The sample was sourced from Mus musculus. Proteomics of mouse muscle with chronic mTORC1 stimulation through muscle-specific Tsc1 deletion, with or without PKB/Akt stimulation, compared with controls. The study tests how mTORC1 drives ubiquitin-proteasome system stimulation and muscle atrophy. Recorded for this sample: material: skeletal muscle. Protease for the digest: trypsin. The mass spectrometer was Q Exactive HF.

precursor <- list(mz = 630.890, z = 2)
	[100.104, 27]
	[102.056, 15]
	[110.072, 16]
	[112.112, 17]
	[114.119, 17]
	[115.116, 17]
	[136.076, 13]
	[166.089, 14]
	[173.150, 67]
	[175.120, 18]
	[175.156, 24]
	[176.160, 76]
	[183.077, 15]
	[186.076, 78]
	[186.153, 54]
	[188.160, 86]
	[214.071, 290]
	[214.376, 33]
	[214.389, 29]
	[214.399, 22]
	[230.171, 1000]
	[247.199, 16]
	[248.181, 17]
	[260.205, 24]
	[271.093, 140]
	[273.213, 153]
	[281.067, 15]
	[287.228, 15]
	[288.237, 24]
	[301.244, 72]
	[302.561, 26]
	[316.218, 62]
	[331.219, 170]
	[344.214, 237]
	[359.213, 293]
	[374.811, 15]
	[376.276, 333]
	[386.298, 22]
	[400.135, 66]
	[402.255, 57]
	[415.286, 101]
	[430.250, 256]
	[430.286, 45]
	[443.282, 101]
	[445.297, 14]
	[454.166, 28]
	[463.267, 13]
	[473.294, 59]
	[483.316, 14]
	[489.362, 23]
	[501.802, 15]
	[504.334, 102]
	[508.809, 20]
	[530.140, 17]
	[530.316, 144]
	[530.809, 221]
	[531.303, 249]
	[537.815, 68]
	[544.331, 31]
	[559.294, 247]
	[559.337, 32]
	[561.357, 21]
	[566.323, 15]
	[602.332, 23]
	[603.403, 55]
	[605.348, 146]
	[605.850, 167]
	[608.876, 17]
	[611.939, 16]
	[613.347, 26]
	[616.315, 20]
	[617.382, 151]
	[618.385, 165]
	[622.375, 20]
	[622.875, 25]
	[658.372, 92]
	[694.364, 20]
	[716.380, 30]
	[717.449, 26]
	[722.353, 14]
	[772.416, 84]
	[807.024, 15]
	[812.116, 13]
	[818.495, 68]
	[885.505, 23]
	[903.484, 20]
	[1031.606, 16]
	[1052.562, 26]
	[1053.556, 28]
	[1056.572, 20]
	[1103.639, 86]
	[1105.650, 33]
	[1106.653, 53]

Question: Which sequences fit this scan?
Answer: [TMT6plex]-NVTNNLK[TMT6plex] (prob. 99%)

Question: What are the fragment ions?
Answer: 230.171 tag ion, 376.276 y1, 344.214 b1, 415.286 a2, 443.282 b2, 658.372 b4, 772.416 b5, 818.495 y5, 316.218 a1, 603.403 y3, 544.331 b3, 717.449 y4, 622.875 parent-NH3++ iso1, 885.505 b6, 489.362 y2, 622.375 parent-NH3++

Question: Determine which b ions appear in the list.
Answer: b1, b2, b3, b4, b5 and b6.

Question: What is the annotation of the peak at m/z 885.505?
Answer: The peak at m/z 885.505 is the ion b6, which here means the first 6 residues (NVTNNL), charge 1+.